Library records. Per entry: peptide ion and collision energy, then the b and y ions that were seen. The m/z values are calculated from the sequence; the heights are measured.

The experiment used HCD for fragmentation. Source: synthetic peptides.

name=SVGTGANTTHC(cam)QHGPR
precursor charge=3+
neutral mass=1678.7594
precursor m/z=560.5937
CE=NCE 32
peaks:
> (187.108,0.161) "b2"
> (244.129,0.039) "b3"
> (329.193,0.050) "y3"
> (466.252,0.024) "y4"
> (547.251,0.025) "y9(2+)"
> (604.273,0.058) "y10(2+)"
> (639.791,0.063) "y11(2+)"
> (668.302,0.190) "y12(2+)"
> (718.826,0.106) "y13(2+)"
> (747.337,1.000) "y14(2+)"
> (754.341,0.042) "y6"
> (891.400,0.045) "y7"
> (992.448,0.029) "y8"
//

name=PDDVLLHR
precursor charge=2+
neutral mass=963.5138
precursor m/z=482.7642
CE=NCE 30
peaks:
> (175.119,0.363) "y1"
> (213.087,0.306) "b2"
> (312.178,0.252) "y2"
> (328.114,0.592) "b3"
> (376.724,0.082) "y6(2+)"
> (425.262,0.409) "y3"
> (427.182,0.189) "b4"
> (434.238,0.071) "y7(2+)"
> (538.346,0.718) "y4"
> (540.266,0.087) "b5"
> (637.414,0.356) "y5"
> (653.350,0.020) "b6"
> (752.441,0.698) "y6"
> (790.409,0.045) "b7"
> (867.468,1.000) "y7"
//

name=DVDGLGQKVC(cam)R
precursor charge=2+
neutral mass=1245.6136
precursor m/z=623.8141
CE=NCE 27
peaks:
> (175.119,0.099) "y1"
> (215.103,0.233) "b2"
> (330.130,0.087) "b3"
> (335.150,0.149) "y2"
> (374.200,0.071) "y6(2+)"
> (387.151,0.246) "b4"
> (430.742,0.082) "y7(2+)"
> (434.218,0.169) "y3"
> (459.253,1.000) "y8(2+)"
> (500.235,0.109) "b5"
> (516.766,0.818) "y9(2+)"
> (562.313,0.198) "y4"
> (566.301,0.413) "y10(2+)"
> (685.315,0.030) "b7"
> (690.372,0.118) "y5"
> (747.393,0.799) "y6"
> (860.477,0.084) "y7"
> (912.479,0.071) "b9"
> (917.499,0.173) "y8"
> (1032.526,0.323) "y9"
> (1072.509,0.039) "b10"
//

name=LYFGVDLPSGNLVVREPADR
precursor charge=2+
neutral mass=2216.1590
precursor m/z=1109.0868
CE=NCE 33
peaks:
> (175.119,0.350) "y1"
> (277.155,0.058) "b2"
> (458.236,0.272) "y4"
> (481.245,0.047) "b4"
> (587.278,0.030) "y5"
> (695.340,0.034) "b6"
> (705.378,0.122) "y13(2+)"
> (761.920,1.000) "y14(2+)"
> (971.013,0.047) "y18(2+)"
//

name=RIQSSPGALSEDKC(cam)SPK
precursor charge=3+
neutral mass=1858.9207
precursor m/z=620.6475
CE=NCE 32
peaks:
> (147.113,0.038) "y1"
> (244.166,0.146) "y2"
> (270.192,0.021) "b2"
> (286.661,0.017) "b5(2+)"
> (310.165,0.046) "y5(2+)"
> (331.198,0.073) "y3"
> (335.188,0.015) "b6(2+)"
> (363.698,0.099) "b7(2+)"
> (367.679,0.057) "y6(2+)"
> (398.251,0.053) "b3"
> (399.217,0.122) "b8(2+)"
> (432.200,0.028) "y7(2+)"
> (455.759,0.039) "b9(2+)"
> (475.716,0.281) "y8(2+)"
> (485.283,0.040) "b4"
> (491.228,0.092) "y4"
> (499.275,0.037) "b10(2+)"
> (532.258,0.159) "y9(2+)"
> (567.777,0.036) "y10(2+)"
> (572.315,0.313) "b5"
> (596.287,0.008) "y11(2+)"
> (619.323,0.106) "y5"
> (621.310,1.000) "b12(2+)"
> (644.814,0.111) "y12(2+)"
> (685.357,0.005) "b13(2+)"
> (688.330,0.010) "y13(2+)"
> (726.389,0.415) "b7"
> (731.846,0.006) "y14(2+)"
> (734.350,0.162) "y6"
> (765.372,0.034) "b14(2+)"
> (797.426,0.746) "b8"
> (808.888,0.073) "b15(2+)"
> (857.415,0.013) "b16(2+)"
> (863.393,0.190) "y7"
> (910.510,0.132) "b9"
> (950.425,0.535) "y8"
> (997.543,0.038) "b10"
> (1063.509,0.109) "y9"
> (1126.585,0.028) "b11"
> (1134.546,0.026) "y10"
> (1191.567,0.036) "y11"
> (1241.612,0.037) "b12"
> (1288.620,0.013) "y12"
//